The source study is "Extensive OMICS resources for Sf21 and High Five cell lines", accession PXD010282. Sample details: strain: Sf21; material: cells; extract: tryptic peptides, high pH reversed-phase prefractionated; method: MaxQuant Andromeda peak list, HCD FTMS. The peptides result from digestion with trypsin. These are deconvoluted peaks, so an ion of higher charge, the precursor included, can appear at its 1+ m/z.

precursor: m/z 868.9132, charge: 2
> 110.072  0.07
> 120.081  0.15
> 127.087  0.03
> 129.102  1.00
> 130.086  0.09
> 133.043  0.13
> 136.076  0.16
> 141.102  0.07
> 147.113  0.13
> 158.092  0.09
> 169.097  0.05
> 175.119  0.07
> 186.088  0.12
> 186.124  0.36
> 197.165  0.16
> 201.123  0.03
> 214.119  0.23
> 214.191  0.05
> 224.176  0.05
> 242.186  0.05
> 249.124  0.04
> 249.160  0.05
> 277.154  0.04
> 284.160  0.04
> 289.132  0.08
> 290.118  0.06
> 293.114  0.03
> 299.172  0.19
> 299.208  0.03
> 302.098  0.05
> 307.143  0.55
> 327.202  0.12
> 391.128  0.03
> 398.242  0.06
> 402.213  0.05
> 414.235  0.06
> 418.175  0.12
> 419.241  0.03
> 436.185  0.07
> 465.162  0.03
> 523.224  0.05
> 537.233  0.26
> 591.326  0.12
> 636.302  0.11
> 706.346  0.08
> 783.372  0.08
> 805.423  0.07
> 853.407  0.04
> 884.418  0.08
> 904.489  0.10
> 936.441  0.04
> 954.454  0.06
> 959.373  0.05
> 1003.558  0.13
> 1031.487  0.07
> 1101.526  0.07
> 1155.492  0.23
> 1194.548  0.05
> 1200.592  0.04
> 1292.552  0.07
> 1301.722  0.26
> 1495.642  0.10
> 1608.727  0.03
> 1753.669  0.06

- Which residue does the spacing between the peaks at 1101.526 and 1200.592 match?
  The spacing of 99.066 matches valine (V), whose residue mass is 99.068.

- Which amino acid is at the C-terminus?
  That is lysine (K).

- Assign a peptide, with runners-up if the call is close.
  KIGDEYFTFVTEC[+57.0215]K
Reliability: 99%
Runners-up: none

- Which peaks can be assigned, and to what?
  147.11	y1
307.14	y2
436.19	y3
537.23	y4
636.30	y5
783.37	y6
884.42	y7
1031.49	y8
1194.55	y9
1495.64	y12
1608.73	y13
242.19	b2
299.21	b3
414.24	b4
706.35	b6
853.41	b7
954.45	b8
1101.53	b9
1200.59	b10
129.10	y1-H2O
130.09	y1-NH3
289.13	y2-H2O
290.12	y2-NH3
418.18	y3-H2O
224.18	b2-H2O
936.44	b8-H2O
214.19	a2
302.10	internal-GDE
391.13	internal-TEC[+57.0215]
465.16	internal-GDEY
120.08	imm. F
133.04	imm. C(cam)
136.08	imm. Y

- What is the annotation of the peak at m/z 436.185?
  For m/z 436.185, the assignment is y3: the last 3 residues (ECK), charge 1+.

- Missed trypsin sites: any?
  Yes, 1: after K1.

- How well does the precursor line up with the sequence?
  The m/z calculates to 868.9136, so the error is -0.5 ppm.